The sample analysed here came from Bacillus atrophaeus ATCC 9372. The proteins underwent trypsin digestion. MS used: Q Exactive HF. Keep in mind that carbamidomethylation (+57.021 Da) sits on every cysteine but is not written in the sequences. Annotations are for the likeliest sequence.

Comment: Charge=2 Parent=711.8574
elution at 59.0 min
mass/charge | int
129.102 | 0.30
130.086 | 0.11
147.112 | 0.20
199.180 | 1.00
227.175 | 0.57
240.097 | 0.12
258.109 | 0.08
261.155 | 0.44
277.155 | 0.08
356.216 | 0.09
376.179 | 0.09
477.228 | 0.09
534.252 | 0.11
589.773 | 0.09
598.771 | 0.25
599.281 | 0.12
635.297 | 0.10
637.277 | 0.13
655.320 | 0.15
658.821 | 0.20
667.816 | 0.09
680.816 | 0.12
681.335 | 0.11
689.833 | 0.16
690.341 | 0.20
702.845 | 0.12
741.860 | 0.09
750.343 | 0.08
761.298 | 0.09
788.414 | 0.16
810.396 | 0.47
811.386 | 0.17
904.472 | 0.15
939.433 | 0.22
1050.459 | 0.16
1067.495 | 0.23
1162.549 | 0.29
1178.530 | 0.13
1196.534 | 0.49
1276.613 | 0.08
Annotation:
* 147.112 = y1+
* 261.155 = y3+
* 376.179 = y4+
* 477.228 = y5+
* 788.414 = y8+
* 939.433 = y9+
* 1067.495 = y10+
* 534.252 = y10++
* 1196.534 = y11+
* 598.771 = y11++
* 655.320 = y12++
* 227.175 = b2+
* 356.216 = b3+
* 635.297 = b5+
* 1162.549 = b10+
* 1276.613 = b12+
* 129.102 = y1-H2O+
* 130.086 = y1-NH3+
* 1050.459 = y10-NH3+
* 1178.530 = y11-H2O+
* 589.773 = y11-H2O++
* 199.180 = a2+
* 702.845 = parent-H2O++
* 240.097 = internal EQ-H2O
* 258.109 = internal EQ
Top candidate: LLEQEPITTDGGK plus a sodium ion in place of a proton (+21.982 Da), site not determined
Certainty: probable, 90%
Neutral mass: 1421.700 Da